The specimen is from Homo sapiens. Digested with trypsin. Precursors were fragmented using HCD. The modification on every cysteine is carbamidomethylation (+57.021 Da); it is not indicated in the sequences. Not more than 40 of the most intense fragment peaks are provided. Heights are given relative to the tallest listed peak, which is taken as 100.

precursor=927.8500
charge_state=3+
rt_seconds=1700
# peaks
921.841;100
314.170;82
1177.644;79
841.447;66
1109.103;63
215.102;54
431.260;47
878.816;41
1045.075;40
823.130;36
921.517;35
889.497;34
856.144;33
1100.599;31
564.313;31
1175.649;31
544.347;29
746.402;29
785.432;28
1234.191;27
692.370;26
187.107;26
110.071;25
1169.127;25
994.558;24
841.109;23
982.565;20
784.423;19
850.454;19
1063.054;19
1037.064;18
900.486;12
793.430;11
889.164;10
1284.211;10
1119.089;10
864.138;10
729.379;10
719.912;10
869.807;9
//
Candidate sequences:
1. DVVLHQTSGRIHNKNVSTHLIGNIK with an M+1 precursor, probability 90%
Modified residues: none | Chemical formula: C120H202N40O36 | Calculated monoisotopic mass: 2779.5205 Da | Cleavages seen: 12 of 24 | Taxon: Homo sapiens | Order not fixed by the main ion series: S8-N13, K14-N15, S17-L20, G22-K25
Annotation: 921.841 precursor-NH3³⁺ | 314.170 b3 | 1177.644 y21²⁺ | 841.447 b15-H2O²⁺ | 1109.103 y20²⁺ | 215.102 b2 | 431.260 y4 | 1045.075 y19²⁺ | 823.130 y22³⁺ | 921.517 precursor-H2O³⁺ | 889.497 y24³⁺+i | 856.144 y23³⁺ | 1100.599 y20-NH3²⁺ | 564.313 b5 | 1175.649 b21²⁺ | 544.347 y5 | 1234.191 y22²⁺ | 692.370 b6 | 187.107 a2 | 110.071 H immonium | 1169.127 y21-NH3²⁺ | 994.558 y18²⁺ | 982.565 y9 | 784.423 b14-H2O²⁺ | 850.454 b15²⁺ | 793.430 b7 | 889.164 y24³⁺ | 1119.089 b20²⁺ | 729.379 b13²⁺